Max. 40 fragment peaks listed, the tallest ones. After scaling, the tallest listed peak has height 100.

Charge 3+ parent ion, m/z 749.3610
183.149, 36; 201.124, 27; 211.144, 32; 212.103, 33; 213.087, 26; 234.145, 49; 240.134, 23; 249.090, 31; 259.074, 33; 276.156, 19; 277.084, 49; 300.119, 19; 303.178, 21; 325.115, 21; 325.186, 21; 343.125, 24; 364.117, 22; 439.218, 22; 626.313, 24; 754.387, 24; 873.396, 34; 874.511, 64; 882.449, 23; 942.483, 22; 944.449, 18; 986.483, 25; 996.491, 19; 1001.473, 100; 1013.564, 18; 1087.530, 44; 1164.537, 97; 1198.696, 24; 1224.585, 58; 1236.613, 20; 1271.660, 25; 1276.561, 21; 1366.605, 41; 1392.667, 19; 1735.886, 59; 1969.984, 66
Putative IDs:
1. M[Oxidation]ESFGLDILHTIGDVYYEK, 99%
Modified residues: oxidation on M1 | Precursor mass error: -0.1 ppm | Share of listed intensity explained: 37% | Species: Saccharomyces cerevisiae | Observed mass: 2245.061 Da
What each peak is:
183.149, 36 = n/a; 201.124, 27 = n/a; 211.144, 32 = n/a; 212.103, 33 = n/a; 213.087, 26 = b2-CH4SO; 234.145, 49 = n/a; 240.134, 23 = n/a; 249.090, 31 = a2; 259.074, 33 = b2-H2O; 276.156, 19 = y2; 277.084, 49 = b2; 300.119, 19 = b3-CH4SO; 303.178, 21 = n/a; 325.115, 21 = n/a; 325.186, 21 = n/a; 343.125, 24 = n/a; 364.117, 22 = b3; 439.218, 22 = y3; 626.313, 24 = n/a; 754.387, 24 = n/a; 873.396, 34 = y7; 874.511, 64 = n/a; 882.449, 23 = n/a; 942.483, 22 = n/a; 944.449, 18 = n/a; 986.483, 25 = y8; 996.491, 19 = n/a; 1001.473, 100 = n/a; 1013.564, 18 = n/a; 1087.530, 44 = y9; 1164.537, 97 = n/a; 1198.696, 24 = n/a; 1224.585, 58 = y10; 1236.613, 20 = n/a; 1271.660, 25 = n/a; 1276.561, 21 = n/a; 1366.605, 41 = n/a; 1392.667, 19 = n/a; 1735.886, 59 = y15; 1969.984, 66 = y17

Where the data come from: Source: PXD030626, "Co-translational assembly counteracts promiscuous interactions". Source organism: Saccharomyces cerevisiae. Sample details: material: affinity pull-down eluate. The protein sample was treated with trypsin for digestion. Instrument | Orbitrap Fusion Lumos. Fragment m/z values are singly charged equivalents where a charge could be assigned, and as recorded otherwise.